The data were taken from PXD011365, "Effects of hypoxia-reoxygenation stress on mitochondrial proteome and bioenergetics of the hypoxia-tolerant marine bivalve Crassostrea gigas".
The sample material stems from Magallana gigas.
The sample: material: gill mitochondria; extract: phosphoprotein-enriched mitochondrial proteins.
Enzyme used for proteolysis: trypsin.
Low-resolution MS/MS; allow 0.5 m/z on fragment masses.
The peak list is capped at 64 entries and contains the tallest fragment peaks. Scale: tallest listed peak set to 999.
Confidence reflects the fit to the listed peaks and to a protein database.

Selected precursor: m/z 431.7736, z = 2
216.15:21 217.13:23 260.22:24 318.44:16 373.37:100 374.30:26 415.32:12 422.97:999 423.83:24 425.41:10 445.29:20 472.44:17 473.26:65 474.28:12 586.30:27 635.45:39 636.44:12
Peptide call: QVYVLLK
Confidence: 0.99
PTMs: none | Molecular formula: C42H71N9O10 | Precursor mass error: +0.3 ppm | Measured neutral mass: 861.533 Da | Residues whose order the peaks leave open: Q1-V2, Y3-V4, L6-K7
Fragment ions: 260.22 -> y2+ | 373.37 -> y3+ | 422.97 -> parent-H2O++ | 473.26 -> b4-NH3+ | 474.28 -> b4-NH3+ 13C | 586.30 -> b5-NH3+ | 635.45 -> y5+ | 636.44 -> y5+ 13C